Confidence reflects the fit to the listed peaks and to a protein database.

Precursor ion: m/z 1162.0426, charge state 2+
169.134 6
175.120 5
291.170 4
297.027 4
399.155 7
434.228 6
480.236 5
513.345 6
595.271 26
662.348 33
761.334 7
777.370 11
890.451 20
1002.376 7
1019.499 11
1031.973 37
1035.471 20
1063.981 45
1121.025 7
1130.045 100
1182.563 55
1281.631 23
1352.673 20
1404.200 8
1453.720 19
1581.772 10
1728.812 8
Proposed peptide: PVGPEDM(ox)GATAVYELDTEKER, probability 99%
Backbone bonds with an ion: 13 of 20
Species: Homo sapiens
Precursor neutral mass: 2322.071 Da
Order taken from the database: P1-V2, P4-D6, G8-A9, T17-E20
Matched peaks: 175.120 is y1; 662.348 is y5; 777.370 is y6; 890.451 is y7; 1019.499 is y8; 1182.563 is y9; 1281.631 is y10; 1352.673 is y11; 1453.720 is y12; 1581.772 is y14; 1728.812 is y15; 1035.471 is y18^2; 1063.981 is y19^2; 595.271 is b6; 169.134 is a2; 1130.045 is precursor-CH4SO^2

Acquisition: Origin (species): Homo sapiens. Digest: trypsin. Fragmentation = HCD.